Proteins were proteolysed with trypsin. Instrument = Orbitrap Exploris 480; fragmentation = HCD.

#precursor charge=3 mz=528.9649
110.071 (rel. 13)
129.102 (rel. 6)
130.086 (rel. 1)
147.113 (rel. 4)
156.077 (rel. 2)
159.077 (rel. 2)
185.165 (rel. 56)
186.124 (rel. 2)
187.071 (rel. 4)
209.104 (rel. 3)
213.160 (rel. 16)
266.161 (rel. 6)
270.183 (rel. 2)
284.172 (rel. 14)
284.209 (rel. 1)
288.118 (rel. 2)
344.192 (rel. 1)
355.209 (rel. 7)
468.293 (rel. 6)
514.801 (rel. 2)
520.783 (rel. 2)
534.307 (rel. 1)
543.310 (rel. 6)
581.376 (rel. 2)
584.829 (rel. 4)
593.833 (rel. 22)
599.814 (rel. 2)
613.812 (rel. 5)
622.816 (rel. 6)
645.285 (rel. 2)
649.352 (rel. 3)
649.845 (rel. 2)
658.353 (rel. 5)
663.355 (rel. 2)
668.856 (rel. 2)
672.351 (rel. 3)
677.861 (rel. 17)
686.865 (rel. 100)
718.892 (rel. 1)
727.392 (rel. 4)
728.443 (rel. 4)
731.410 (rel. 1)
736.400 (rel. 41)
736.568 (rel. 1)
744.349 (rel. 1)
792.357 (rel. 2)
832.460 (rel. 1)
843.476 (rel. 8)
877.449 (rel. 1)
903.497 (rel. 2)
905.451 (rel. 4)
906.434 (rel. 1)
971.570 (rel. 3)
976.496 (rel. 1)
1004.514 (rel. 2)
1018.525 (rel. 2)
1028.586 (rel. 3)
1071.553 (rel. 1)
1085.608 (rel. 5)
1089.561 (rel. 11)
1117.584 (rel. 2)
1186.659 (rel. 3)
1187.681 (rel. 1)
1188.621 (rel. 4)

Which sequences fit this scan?
- IVGETGGKDFILAHK, 99%

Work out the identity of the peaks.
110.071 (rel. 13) immonium H
129.102 (rel. 6) y1-H2O+
130.086 (rel. 1) y1-NH3+
147.113 (rel. 4) y1+
156.077 (rel. 2) ?
159.077 (rel. 2) internal TG
185.165 (rel. 56) a2+
186.124 (rel. 2) internal GK
187.071 (rel. 4) internal GE
209.104 (rel. 3) internal AH
213.160 (rel. 16) b2+
266.161 (rel. 6) y2-H2O+
270.183 (rel. 2) b3+
284.172 (rel. 14) y2+
284.209 (rel. 1) ?
288.118 (rel. 2) internal GET
344.192 (rel. 1) internal TGGK
355.209 (rel. 7) y3+
468.293 (rel. 6) y4+
514.801 (rel. 2) y9++
520.783 (rel. 2) ?
534.307 (rel. 1) y10-H2O++
543.310 (rel. 6) y10++
581.376 (rel. 2) y5+
584.829 (rel. 4) y11-H2O++
593.833 (rel. 22) y11++
599.814 (rel. 2) ?
613.812 (rel. 5) ?
622.816 (rel. 6) ?
645.285 (rel. 2) ?
649.352 (rel. 3) y12-H2O++
649.845 (rel. 2) y12-NH3++
658.353 (rel. 5) y12++
663.355 (rel. 2) ?
668.856 (rel. 2) ?
672.351 (rel. 3) ?
677.861 (rel. 17) y13-H2O++
686.865 (rel. 100) y13++
718.892 (rel. 1) ?
727.392 (rel. 4) y14-H2O++
728.443 (rel. 4) y6+
731.410 (rel. 1) ?
736.400 (rel. 41) y14++
736.568 (rel. 1) ?
744.349 (rel. 1) ?
792.357 (rel. 2) ?
832.460 (rel. 1) ?
843.476 (rel. 8) y7+
877.449 (rel. 1) ?
903.497 (rel. 2) ?
905.451 (rel. 4) ?
906.434 (rel. 1) ?
971.570 (rel. 3) y8+
976.496 (rel. 1) ?
1004.514 (rel. 2) b10+
1018.525 (rel. 2) ?
1028.586 (rel. 3) y9+
1071.553 (rel. 1) ?
1085.608 (rel. 5) y10+
1089.561 (rel. 11) ?
1117.584 (rel. 2) b11+
1186.659 (rel. 3) y11+
1187.681 (rel. 1) ?
1188.621 (rel. 4) ?